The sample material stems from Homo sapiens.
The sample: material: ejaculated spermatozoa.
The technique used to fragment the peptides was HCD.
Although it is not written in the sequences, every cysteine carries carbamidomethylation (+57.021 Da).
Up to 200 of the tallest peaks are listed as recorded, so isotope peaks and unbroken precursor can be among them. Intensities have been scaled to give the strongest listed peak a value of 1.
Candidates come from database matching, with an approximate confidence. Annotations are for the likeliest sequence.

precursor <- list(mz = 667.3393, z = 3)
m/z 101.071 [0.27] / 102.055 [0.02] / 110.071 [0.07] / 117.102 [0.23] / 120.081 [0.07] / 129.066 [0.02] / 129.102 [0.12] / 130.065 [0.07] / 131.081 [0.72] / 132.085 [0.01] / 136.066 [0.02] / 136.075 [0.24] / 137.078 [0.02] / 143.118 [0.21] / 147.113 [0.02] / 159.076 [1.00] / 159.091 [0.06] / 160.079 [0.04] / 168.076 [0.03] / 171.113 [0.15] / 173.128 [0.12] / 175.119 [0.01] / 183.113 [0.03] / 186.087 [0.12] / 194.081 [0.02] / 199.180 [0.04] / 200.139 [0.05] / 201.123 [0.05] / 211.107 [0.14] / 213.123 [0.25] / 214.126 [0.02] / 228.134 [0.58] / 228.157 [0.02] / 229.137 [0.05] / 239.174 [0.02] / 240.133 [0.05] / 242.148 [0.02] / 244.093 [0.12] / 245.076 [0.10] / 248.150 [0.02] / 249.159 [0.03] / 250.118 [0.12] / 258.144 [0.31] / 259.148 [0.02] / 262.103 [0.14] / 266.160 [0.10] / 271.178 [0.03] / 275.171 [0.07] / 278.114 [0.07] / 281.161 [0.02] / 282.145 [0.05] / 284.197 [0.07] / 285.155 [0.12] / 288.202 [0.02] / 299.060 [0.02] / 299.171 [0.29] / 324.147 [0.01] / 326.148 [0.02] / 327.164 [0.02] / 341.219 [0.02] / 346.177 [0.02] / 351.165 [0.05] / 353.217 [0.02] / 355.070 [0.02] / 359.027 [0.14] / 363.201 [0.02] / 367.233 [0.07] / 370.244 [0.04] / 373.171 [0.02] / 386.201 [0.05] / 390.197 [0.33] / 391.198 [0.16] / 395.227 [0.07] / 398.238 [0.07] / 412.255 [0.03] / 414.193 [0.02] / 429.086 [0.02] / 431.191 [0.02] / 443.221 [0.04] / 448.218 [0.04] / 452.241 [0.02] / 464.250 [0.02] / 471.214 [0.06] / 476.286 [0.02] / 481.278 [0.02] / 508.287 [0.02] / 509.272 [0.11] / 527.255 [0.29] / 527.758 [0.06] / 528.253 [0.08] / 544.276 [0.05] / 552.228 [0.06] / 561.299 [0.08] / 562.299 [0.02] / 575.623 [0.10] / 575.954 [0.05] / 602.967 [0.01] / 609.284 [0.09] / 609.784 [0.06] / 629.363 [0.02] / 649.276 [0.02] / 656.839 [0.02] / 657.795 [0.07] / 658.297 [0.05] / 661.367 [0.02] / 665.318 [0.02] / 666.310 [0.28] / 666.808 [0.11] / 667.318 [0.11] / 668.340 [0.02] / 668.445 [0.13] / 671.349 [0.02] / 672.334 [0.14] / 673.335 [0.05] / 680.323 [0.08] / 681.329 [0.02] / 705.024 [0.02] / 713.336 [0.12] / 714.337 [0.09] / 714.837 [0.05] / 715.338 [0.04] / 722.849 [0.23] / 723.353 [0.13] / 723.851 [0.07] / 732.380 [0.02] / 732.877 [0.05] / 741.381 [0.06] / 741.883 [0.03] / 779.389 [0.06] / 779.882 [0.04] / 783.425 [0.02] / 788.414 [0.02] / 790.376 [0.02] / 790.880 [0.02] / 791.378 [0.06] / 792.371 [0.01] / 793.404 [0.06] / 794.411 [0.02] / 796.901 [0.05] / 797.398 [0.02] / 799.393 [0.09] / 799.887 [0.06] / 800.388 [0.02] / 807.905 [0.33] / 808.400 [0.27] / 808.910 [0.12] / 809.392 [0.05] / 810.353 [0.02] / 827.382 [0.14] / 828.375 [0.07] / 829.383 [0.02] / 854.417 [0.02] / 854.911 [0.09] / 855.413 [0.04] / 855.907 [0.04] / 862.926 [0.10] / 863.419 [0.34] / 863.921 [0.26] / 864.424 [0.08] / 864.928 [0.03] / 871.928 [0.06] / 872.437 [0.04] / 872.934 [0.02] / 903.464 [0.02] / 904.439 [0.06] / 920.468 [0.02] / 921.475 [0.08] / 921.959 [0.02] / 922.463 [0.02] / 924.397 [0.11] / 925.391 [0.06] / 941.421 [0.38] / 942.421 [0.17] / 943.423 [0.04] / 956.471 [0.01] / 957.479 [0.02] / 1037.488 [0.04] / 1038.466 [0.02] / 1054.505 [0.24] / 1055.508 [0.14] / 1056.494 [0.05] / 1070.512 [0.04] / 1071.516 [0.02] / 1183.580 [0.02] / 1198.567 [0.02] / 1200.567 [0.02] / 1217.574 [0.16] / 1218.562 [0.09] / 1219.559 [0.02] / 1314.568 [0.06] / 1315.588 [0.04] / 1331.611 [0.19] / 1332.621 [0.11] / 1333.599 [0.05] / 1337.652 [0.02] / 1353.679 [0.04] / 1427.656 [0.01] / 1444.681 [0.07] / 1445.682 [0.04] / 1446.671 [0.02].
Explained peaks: Q immonium (101.071); H immonium (110.071); a(2) (131.081); a(2) 13C (132.085); Y immonium (136.075); Y immonium 13C (137.078); int. AV-CO (143.118); b(2) (159.076); W immonium (159.091); b(2) 13C (160.079); int. AV (171.113); int. QG (186.087); int. VQ-CO (200.139); int. VQ (228.134); int. VQ 13C (229.137); b(3)-H2O (240.133); y(2)-H2O (244.093); y(2)-NH3 (245.076); int. NY-CO (250.118); b(3) (258.144); b(3) 13C (259.148); y(2) (262.103); int. HK (266.160); int. NY (278.114); int. GLL (284.197); int. VQG (285.155); int. AVQ (299.171); int. WH (324.147); int. LLN (341.219); y(3)-NH3 (373.171); b(4) (386.201); y(3) (390.197); int. LNY (391.198); int. VQGL (398.238); int. QGLL (412.255); y(6) 2+ (414.193); b(5) (443.221); int. WHK (452.241); y(7) 2+ (471.214); y(4) (527.255); int. INNW (528.253); int. NNWH (552.228); y(9) 2+ (609.284); y(9) 2+ 13C (609.784); y(10)-NH3 2+ (657.795); y(10)-NH3 2+ 13C (658.297); y(5) (713.336); y(5) 13C (714.337); y(5) 13C2 (715.338); y(11) 2+ (722.849); y(11) 2+ 13C (723.353); y(11) 2+ 13C2 (723.851); y(12) 2+ (779.389); b(8) (783.425); b(14)-H2O 2+ (796.901); b(14)-H2O 2+ 13C (797.398); y(13)-NH3 2+ (799.393); y(13)-NH3 2+ 13C (799.887); y(13)-NH3 2+ 13C2 (800.388); y(13) 2+ (807.905); y(13) 2+ 13C (808.400); y(6)-NH3 (810.353); y(6) (827.382); y(14)-H2O 2+ (862.926); y(14)-NH3 2+ (863.419); y(14)-NH3 2+ 13C (863.921); y(14)-NH3 2+ 13C2 (864.424); y(14)-NH3 2+ 13C3 (864.928); y(14) 2+ (871.928); y(15) 2+ (921.475); y(7)-NH3 (924.397); y(7) (941.421); y(7) 13C (942.421); y(7) 13C2 (943.423); y(8)-NH3 (1037.488); y(8) (1054.505); y(8) 13C (1055.508); y(9) (1217.574); y(10)-NH3 (1314.568); y(10) (1331.611); y(10) 13C (1332.621); y(11)-NH3 (1427.656); y(11) (1444.681); y(11) 13C (1445.682)
Peptide matches: {"SAVQGLLNYINNWHKQD": 0.99}
Modified residues: none | Elemental formula: C89H134N26O27 | Theoretical neutral mass: 1998.9912 Da | Mass error: +2.4 ppm | Bonds covered: 14 of 16 | Source protein: Izumo sperm-egg fusion protein 4 (IZUMO4, Q1ZYL8) | Position in protein: 165-181 | Protein's organism: Homo sapiens | Precursor neutral mass: 1998.996 Da | Order not fixed by the main ion series: S1-A2, Q16-D17